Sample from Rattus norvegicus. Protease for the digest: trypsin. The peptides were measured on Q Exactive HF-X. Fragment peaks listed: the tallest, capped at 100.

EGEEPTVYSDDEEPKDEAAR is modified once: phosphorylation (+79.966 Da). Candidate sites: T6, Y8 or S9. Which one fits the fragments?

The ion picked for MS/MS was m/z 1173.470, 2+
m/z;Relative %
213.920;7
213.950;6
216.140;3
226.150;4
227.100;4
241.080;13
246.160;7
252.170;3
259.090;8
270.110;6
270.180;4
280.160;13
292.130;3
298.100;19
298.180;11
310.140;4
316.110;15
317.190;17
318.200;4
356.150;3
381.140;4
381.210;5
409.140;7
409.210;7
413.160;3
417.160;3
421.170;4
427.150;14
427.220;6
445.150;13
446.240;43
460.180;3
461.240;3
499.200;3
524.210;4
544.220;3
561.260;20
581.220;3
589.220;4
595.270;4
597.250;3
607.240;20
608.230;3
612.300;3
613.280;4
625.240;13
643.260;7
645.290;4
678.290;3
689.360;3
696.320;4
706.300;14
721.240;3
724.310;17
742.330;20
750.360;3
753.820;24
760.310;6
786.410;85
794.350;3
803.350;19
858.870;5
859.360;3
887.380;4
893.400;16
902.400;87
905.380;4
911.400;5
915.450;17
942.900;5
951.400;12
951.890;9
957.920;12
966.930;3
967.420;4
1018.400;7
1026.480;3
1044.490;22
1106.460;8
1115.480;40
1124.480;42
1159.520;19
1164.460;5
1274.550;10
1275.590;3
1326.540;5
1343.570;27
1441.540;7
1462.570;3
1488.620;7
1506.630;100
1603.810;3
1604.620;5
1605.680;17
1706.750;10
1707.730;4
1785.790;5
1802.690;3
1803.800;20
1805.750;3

On the basis of b8 at 905.380 and y12 at 1441.540, the site that fits is S9, not Y8. With the modification on S9 there is a fit to b6 at 643.260, b7 at 742.330 and y12 at 1441.540; with it on T6 there is not. The modification sits at S9, so the peptide is EGEEPTVYS(+79.97)DDEEPKDEAAR.

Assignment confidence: confident, 98%
Assignments: y2 +AR (246.16), y3 +A (317.19), y4 +E (446.24), y5 +D (561.26), y6 +K (689.36), y7 +P (786.41), y8 +E (915.45), y9 +E (1044.49), y10 +D (1159.52), y11 +D (1274.55), y12 +S(+79.97) (1441.54), y13 +Y (1604.62), y16²⁺ +PTV (951.40), b3 +EGE (316.11), b4 +E (445.15), b6 +PT (643.26), b7 +V (742.33), b8 +Y (905.38), y9-H2O (1026.48), y12-H3PO4 (1343.57), y13-H3PO4 (1506.63), y13-H3PO4²⁺ (753.82), y14-H3PO4 (1605.68), y14-H3PO4²⁺ (803.35), y15-H3PO4 (1706.75), y16-H3PO4 (1803.80), y16-H3PO4²⁺ (902.40), y17-H3PO4²⁺ (966.93), b3-H2O (298.10), b4-H2O (427.15), b6-H2O (625.24), b7-H2O (724.31), b8-H2O (887.38), b13-H3PO4 (1462.57), b16-H3PO4 (1802.69), a4 (417.16), prec-H3PO4²⁺ (1124.48), prec-H2O²⁺ (1164.46), EP internal (227.10), EE-H2O internal (241.08), EE internal (259.09), EPTV internal (427.22), PTVY internal (461.24), PKDEAA internal (612.30)